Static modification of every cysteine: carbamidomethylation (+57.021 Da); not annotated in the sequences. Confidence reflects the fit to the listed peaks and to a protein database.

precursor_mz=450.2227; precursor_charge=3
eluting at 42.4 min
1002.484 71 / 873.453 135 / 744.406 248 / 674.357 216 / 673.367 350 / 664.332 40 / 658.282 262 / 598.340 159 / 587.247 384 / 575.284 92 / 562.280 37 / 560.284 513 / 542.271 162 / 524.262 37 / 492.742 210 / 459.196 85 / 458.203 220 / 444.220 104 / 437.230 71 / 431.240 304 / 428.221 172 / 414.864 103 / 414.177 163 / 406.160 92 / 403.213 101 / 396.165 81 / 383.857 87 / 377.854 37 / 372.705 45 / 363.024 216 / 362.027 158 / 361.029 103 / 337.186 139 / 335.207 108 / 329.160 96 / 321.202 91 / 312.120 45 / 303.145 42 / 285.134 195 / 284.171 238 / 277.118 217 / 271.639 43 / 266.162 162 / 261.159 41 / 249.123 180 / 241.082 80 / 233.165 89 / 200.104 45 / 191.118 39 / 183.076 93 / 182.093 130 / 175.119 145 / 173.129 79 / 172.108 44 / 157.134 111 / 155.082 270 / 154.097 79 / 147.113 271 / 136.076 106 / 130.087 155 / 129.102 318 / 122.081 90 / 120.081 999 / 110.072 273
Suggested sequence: QAFEQ(+0.98)ALEFHK
How sure: 0.99
Monoisotopic mass: 1347.6459 Da
Mass error: +0.3 ppm
Share of listed intensity explained: 73%
Bond coverage: 9 of 10
Organism: Homo sapiens
Neutral mass: 1347.646 Da
Stretches of unproven order: Q1-A2
Assignments:
1002.484 71 y8 / 873.453 135 y7 / 744.406 248 y6 / 674.357 216 unassigned / 673.367 350 y5 / 664.332 40 unassigned / 658.282 262 b6-H2O / 598.340 159 unassigned / 587.247 384 b5-H2O / 575.284 92 y9^2+ / 562.280 37 unassigned / 560.284 513 y4 / 542.271 162 y4-H2O / 524.262 37 unassigned / 492.742 210 y8-H2O^2+ / 459.196 85 unassigned / 458.203 220 b4-H2O / 444.220 104 precursor-H2O^3+ / 437.230 71 y7^2+ / 431.240 304 y3 / 428.221 172 y7-H2O^2+ / 414.864 103 unassigned / 414.177 163 int EFH / 406.160 92 int FEQ(+0.98) / 403.213 101 unassigned / 396.165 81 int EFH-H2O / 383.857 87 y9^3+ / 377.854 37 unassigned / 372.705 45 y6^2+ / 363.024 216 unassigned / 362.027 158 unassigned / 361.029 103 unassigned / 337.186 139 y5^2+ / 335.207 108 unassigned / 329.160 96 b3-H2O / 321.202 91 unassigned / 312.120 45 unassigned / 303.145 42 unassigned / 285.134 195 int FH / 284.171 238 y2 / 277.118 217 int FE / 271.639 43 y4-H2O^2+ / 266.162 162 y2-H2O / 261.159 41 unassigned / 249.123 180 int FE-CO / 241.082 80 unassigned / 233.165 89 unassigned / 200.104 45 b2 / 191.118 39 unassigned / 183.076 93 b2-NH3 / 182.093 130 b2-H2O / 175.119 145 unassigned / 173.129 79 unassigned / 172.108 44 a2 / 157.134 111 unassigned / 155.082 270 unassigned / 154.097 79 unassigned / 147.113 271 y1 / 136.076 106 unassigned / 130.087 155 y1-NH3 / 129.102 318 y1-H2O / 122.081 90 unassigned / 120.081 999 immonium F / 110.072 273 immonium H

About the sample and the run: The biological material was derived from Homo sapiens. Protease used: trypsin. Ions fragmented via HCD.